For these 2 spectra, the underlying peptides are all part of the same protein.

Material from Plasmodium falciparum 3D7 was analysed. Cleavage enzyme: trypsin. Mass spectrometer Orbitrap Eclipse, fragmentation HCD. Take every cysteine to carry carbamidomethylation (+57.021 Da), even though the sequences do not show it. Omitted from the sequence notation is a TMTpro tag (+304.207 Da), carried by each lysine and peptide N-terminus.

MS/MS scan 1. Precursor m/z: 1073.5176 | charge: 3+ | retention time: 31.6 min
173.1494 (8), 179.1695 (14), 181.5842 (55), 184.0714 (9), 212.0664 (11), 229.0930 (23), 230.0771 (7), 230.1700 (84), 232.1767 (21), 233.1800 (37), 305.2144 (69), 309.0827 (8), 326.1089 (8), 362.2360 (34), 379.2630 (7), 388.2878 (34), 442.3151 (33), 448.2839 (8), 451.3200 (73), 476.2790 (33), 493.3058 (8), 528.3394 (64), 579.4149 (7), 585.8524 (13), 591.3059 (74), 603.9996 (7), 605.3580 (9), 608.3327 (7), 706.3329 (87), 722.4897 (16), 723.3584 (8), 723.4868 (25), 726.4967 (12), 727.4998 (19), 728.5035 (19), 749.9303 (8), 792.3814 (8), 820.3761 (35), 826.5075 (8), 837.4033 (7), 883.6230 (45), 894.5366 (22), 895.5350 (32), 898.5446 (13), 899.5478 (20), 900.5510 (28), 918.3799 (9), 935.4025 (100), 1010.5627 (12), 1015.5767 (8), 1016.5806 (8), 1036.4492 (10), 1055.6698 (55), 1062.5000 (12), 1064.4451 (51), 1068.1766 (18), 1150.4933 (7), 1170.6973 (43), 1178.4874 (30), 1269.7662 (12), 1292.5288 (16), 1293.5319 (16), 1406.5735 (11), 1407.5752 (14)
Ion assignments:
* 451.32 = y1 +K
* 883.62 = y2 +K
* 442.32 = y2²⁺
* 1055.67 = y4 +GD
* 528.34 = y4²⁺
* 1170.70 = y5 +D
* 585.85 = y5²⁺
* 1269.77 = y6 +V
* 362.24 = b1 +G
* 476.28 = b2 +N
* 591.31 = b3 +D
* 706.33 = b4 +D
* 820.38 = b5 +N
* 935.40 = b6 +D
* 1064.45 = b7 +E
* 1178.49 = b8 +N
* 1292.53 = b9 +N
* 1406.57 = b10 +N
* 918.38 = b6-NH3
* 448.28 = a2
* 792.38 = a5
* 1036.45 = a7
* 1150.49 = a8
* 229.09 = NN internal
* 230.08 = ND internal
* 605.36 = GDK internal
* 305.21 = cleaved tag
* 1293.53 = b9 iso1
* 1407.58 = b10 iso1
Shortlist:
  GNDDNDENNNNSNNNVDGDKK (very high, 99%)

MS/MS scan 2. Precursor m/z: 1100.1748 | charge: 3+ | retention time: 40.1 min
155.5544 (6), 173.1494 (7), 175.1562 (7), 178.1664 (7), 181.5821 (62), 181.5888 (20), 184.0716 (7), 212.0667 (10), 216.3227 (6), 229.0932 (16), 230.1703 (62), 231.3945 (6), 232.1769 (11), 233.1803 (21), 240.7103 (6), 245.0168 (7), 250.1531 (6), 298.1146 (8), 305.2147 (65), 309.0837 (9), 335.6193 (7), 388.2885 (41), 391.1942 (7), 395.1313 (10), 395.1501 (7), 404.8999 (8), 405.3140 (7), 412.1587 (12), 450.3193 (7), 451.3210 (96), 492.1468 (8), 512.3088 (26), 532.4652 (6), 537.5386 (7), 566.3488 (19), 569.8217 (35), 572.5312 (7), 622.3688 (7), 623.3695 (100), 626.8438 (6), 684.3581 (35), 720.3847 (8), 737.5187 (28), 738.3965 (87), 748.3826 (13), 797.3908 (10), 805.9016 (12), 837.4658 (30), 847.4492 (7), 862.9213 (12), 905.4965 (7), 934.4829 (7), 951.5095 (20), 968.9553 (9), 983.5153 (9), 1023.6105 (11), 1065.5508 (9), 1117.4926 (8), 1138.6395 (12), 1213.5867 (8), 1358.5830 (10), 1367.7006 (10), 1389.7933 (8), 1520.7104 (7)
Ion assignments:
* 451.32 = y1 +K
* 566.35 = y2 +D
* 623.37 = y3 +G
* 738.40 = y4 +D
* 837.47 = y5 +V
* 951.51 = y6 +N
* 1065.55 = y7 +N
* 737.52 = b1 +K
* 1023.61 = b4 +GND
* 512.31 = b4²⁺
* 1138.64 = b5 +D
* 569.82 = b5²⁺
* 626.84 = b6²⁺ +N
* 1367.70 = b7 +D
* 684.36 = b7²⁺
* 805.90 = b9²⁺ +EN
* 862.92 = b10²⁺ +N
* 1117.49 = b14²⁺
* 720.38 = y4-H2O
* 934.48 = y6-NH3
* 797.39 = b9-NH3²⁺
* 1358.58 = b19-NH3²⁺
* 229.09 = NN internal
* 305.21 = cleaved tag
Shortlist:
  KGNDDNDENNNNS[Phospho]NNNVDGDK (very high, 99%)

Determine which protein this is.
SNF2 helicase, putative (PF3D7_0624600, C6KT82).